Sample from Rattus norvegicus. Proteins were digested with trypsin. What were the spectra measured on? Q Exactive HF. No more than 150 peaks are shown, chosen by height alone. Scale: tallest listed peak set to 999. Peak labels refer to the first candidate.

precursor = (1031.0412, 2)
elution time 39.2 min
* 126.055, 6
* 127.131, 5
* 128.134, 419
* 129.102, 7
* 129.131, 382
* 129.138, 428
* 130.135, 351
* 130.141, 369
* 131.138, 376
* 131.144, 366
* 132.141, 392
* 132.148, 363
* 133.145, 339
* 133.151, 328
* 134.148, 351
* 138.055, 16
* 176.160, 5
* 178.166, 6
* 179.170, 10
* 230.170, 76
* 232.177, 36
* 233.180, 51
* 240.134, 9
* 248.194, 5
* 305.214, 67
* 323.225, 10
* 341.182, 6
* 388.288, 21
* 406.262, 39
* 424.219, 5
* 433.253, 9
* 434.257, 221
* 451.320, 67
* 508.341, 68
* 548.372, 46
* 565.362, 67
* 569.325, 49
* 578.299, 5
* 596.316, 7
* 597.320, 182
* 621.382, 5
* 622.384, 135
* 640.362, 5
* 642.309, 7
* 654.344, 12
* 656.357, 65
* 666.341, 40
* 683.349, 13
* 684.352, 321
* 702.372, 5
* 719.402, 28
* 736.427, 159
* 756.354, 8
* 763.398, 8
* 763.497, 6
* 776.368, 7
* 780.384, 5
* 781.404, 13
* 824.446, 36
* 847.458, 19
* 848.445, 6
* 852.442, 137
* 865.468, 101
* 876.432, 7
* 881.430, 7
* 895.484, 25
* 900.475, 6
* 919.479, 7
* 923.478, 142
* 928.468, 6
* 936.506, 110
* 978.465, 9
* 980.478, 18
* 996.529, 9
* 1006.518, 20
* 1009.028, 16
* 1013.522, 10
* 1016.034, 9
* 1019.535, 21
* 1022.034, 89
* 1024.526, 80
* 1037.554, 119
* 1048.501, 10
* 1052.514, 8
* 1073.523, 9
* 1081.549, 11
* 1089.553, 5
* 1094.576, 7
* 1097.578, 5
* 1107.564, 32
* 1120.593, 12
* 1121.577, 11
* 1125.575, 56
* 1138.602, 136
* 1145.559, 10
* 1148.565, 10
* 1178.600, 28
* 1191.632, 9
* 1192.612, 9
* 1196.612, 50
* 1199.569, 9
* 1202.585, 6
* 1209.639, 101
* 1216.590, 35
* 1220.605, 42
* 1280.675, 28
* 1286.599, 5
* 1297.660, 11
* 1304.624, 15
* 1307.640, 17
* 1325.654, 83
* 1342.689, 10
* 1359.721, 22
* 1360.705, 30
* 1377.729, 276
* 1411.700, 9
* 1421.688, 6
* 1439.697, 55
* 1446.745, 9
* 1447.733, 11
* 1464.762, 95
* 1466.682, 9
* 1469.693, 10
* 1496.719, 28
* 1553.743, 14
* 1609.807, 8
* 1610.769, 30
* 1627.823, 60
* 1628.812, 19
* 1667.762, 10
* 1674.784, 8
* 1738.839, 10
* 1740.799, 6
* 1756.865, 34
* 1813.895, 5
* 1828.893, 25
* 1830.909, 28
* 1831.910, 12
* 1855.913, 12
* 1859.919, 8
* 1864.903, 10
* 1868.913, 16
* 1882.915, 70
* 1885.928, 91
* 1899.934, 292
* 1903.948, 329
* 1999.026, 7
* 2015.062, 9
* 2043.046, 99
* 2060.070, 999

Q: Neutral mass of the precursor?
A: M = (m/z − 1.00728) × 2 = 2060.068 Da.

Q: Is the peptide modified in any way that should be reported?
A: The answer is yes: a TMTpro tag on the N-terminus and a TMTpro tag on K15.

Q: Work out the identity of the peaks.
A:
| m/z | ion |
|---|---|
| 451.320 | y1 +K(+304.21) |
| 508.341 | y2 +G |
| 565.362 | y3 +G |
| 622.384 | y4 +G |
| 736.427 | y5 +N |
| 865.468 | y6 +E |
| 936.506 | y7 +A |
| 1037.554 | y8 +T |
| 1138.602 | y9 +T |
| 1209.639 | y10 +A |
| 1280.675 | y11 +A |
| 1377.729 | y12 +P |
| 1464.762 | y13 +S |
| 1627.823 | y14 +Y |
| 434.257 | b1 +(+304.21)-E |
| 597.320 | b2 +Y |
| 684.352 | b3 +S |
| 781.404 | b4 +P |
| 852.442 | b5 +A |
| 923.478 | b6 +A |
| 1024.526 | b7 +T |
| 1125.575 | b8 +T |
| 1196.612 | b9 +A |
| 1325.654 | b10 +E |
| 1439.697 | b11 +N |
| 1496.719 | b12 +G |
| 1553.743 | b13 +G |
| 1610.769 | b14 +G |
| 719.402 | y5-NH3 |
| 847.458 | y6-H2O |
| 848.445 | y6-NH3 |
| 919.479 | y7-NH3 |
| 1019.535 | y8-H2O |
| 1120.593 | y9-H2O |
| 1121.577 | y9-NH3 |
| 1191.632 | y10-H2O |
| 1192.612 | y10-NH3 |
| 596.316 | y10-H2O^2+ |
| 1359.721 | y12-H2O |
| 1360.705 | y12-NH3 |
| 1446.745 | y13-H2O |
| 1447.733 | y13-NH3 |
| 1609.807 | y14-H2O |
| 666.341 | b3-H2O |
| 763.398 | b4-H2O |
| 1006.518 | b7-H2O |
| 1107.564 | b8-H2O |
| 1178.600 | b9-H2O |
| 1307.640 | b10-H2O |
| 1421.688 | b11-H2O |
| 406.262 | a1 |
| 569.325 | a2 |
| 656.357 | a3 |
| 824.446 | a5 |
| 895.484 | a6 |
| 996.529 | a7 |
| 1097.578 | a8 |
| 1297.660 | a10 |
| 1411.700 | a11 |
| 1022.034 | precursor-H2O^2+ |
| 240.134 | PAA internal |
| 341.182 | PAAT internal |
| 305.214 | cleaved tag |
| 127.131 | tag reporter |
| 128.134 | tag reporter |
| 129.131 | tag reporter |
| 129.138 | tag reporter |
| 130.135 | tag reporter |
| 130.141 | tag reporter |
| 131.138 | tag reporter |
| 131.144 | tag reporter |
| 132.141 | tag reporter |
| 132.148 | tag reporter |
| 133.145 | tag reporter |
| 133.151 | tag reporter |
| 134.148 | tag reporter |

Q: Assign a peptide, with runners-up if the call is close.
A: (+304.21)-EYSPAATTAENGGGK(+304.21)
Match probability: 99%
Alternatives: none in contention